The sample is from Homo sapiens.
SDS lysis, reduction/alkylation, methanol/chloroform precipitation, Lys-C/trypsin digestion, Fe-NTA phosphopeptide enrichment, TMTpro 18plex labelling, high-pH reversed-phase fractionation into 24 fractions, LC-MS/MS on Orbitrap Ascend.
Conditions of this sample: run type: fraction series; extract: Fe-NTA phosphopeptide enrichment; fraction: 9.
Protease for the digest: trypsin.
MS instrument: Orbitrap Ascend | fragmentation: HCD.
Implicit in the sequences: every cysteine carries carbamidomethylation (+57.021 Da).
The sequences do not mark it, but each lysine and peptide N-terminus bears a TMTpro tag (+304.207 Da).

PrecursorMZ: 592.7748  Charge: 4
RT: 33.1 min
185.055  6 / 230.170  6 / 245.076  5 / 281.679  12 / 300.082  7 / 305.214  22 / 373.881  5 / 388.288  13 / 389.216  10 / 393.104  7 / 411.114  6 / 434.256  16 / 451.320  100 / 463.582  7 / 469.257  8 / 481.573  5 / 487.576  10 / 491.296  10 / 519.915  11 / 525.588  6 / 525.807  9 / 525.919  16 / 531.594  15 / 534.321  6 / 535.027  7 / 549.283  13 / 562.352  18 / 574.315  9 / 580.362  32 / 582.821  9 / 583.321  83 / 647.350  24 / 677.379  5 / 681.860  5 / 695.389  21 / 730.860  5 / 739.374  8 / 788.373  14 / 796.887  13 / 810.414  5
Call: EDKS(ph)DQS(ph)DDEK
Estimated confidence: high
Mods: phosphorylation on S4 and phosphorylation on S7; Elemental formula: C73[13C]21H155N17[15N]6O42P2; Theoretical neutral mass: 2367.0702 Da; Error: -0.0 ppm; Bond coverage: 7 of 10; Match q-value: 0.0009; Source protein: RNA polymerase-associated protein LEO1 (LEO1, Q8WVC0); Location: 148-158; Species: Homo sapiens; Precursor neutral mass: 2367.070 Da
Fragment matches: 451.320: y1 | 580.362: y2 | 695.389: y3 | 810.414: y4 | 434.256: b1 | 549.283: b2 | 491.296: b3^2 | 562.352: y2-18 | 281.679: y2-18^2 | 677.379: y3-18 | 525.807: b4-98^2 | 583.321: b5-98^2 | 647.350: b6-98^2 | 245.076: internal DE | 305.214: intact tag